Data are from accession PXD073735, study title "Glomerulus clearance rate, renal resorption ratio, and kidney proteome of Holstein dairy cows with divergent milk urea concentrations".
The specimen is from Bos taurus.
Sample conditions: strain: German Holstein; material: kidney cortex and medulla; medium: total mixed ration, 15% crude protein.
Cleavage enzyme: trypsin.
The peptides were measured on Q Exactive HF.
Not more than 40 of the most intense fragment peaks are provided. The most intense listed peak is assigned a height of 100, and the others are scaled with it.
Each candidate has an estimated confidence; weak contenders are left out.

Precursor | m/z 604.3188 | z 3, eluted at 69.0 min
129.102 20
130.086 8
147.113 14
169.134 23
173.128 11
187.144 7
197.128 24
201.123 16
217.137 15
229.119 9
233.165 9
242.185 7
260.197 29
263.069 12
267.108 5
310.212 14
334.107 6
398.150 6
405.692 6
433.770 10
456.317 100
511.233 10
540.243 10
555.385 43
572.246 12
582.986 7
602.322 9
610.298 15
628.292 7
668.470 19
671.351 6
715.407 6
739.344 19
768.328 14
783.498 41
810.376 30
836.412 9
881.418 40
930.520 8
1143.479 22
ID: IMEHVEAAM(ox)DLVPVLK (confidence 0.99)
Modified residues: oxidation on M9 | Chemical formula: C80H135N19O24S2 | Backbone bonds with an ion: 11 of 15 | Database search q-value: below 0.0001 | From protein: Dimethylglycine dehydrogenase (DMGDH, F1MDJ6) | Location: 345-360 | Taxon: Bos taurus | Observed mass: 1809.935 Da | Residues whose order the peaks leave open: I1-H4, P13-V14
Matched peaks:
456.32  y4
555.39  y5
783.50  y7
881.42  b8
810.38  b7
260.20  y2
197.13  VP internal
169.13  VP-CO internal
1143.48  b10
129.10  y1-H2O
739.34  b6
668.47  y6
201.12  VE-CO internal
217.14  a2
610.30  b5
310.21  LVP internal
147.11  y1
572.25  b10^2+
263.07  M(ox)D internal
511.23  b4
229.12  VE internal
130.09  y1-NH3
582.99  precursor-CH4SO^3+
242.19  y2-H2O
405.69  b7^2+
334.11  AM(ox)D internal
398.15  MEH internal
267.11  EH internal